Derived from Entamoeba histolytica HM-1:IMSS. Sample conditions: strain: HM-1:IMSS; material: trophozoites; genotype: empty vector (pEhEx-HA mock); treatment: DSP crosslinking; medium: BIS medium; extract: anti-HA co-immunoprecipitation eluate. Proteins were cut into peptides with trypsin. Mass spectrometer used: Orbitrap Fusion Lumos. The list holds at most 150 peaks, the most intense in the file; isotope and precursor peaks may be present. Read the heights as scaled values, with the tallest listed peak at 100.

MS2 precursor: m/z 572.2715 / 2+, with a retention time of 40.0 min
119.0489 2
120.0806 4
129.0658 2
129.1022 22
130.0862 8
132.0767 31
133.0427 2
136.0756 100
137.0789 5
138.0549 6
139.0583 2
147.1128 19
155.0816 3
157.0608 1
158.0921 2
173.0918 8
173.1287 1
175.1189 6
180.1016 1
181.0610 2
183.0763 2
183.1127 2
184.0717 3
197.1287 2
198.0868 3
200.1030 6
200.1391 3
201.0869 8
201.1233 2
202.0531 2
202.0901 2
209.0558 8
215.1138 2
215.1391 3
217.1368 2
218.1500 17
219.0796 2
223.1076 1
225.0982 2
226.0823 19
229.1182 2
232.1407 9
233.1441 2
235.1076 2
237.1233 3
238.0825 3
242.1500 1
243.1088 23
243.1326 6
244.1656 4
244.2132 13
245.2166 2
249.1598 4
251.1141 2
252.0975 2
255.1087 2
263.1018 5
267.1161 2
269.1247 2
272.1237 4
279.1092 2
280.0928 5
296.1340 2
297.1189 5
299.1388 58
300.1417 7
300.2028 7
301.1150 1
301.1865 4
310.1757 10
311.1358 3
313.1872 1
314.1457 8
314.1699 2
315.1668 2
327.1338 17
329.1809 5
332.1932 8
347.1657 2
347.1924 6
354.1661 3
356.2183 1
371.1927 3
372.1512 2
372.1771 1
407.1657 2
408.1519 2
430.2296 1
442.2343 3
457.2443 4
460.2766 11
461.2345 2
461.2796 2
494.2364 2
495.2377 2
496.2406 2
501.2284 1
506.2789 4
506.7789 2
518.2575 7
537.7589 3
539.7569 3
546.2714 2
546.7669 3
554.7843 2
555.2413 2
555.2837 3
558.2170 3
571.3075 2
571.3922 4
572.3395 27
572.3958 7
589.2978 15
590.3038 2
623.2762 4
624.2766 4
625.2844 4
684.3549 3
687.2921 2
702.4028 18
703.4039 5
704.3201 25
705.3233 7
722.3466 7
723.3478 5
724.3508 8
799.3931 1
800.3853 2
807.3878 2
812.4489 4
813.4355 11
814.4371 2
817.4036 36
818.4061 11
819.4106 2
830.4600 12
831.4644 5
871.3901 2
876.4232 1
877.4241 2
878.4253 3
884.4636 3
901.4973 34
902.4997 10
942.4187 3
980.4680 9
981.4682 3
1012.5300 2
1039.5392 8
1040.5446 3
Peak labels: 136.08 immonium Y, 299.14 a2, 817.40 y8, 704.32 y7, 129.10 y1-H2O, 147.11 y1, 218.15 y2, 327.13 b2, 589.30 y6, 818.41 y8 M+1, 980.47 y9, 130.09 y1-NH3, 332.19 y3, 518.26 y5, 300.14 a2 M+1, 705.32 y7 M+1, 137.08 immonium Y M+1, 200.14 y2-H2O, 981.47 y9 M+1, 129.07 internal-AG, 590.30 y6 M+1, 555.24 b4, 229.12 internal-LD, 315.17 y3-NH3, 461.23 y4, 372.15 internal-AGEN, 800.39 y8-NH3, 687.29 y7-NH3, 201.12 y2-NH3, 819.41 y8 M+2, 301.12 internal-GEN, 799.39 y8-H2O, 501.23 y5-NH3
Assignment: YYLDAGENAK
Conf.: 99%
Alternatives: n/a
Chemical formula: C51H74N12O18
Precursor mass error: +3.5 ppm
Intensity explained: 42%
Bond coverage: 9 of 9
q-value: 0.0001
Protein: RRP12 HEAT domain-containing protein (EHI_092660, C4LV26)
Protein's organism: Entamoeba histolytica
Residues the ladder does not order: none
Likely co-fragmented peptide: NQAQLELEAK (2+, m/z 572.30): 243.11 b2, 314.15 b3, 347.19 y3, 460.28 y4, 702.40 y6, 830.46 y7, 901.50 y8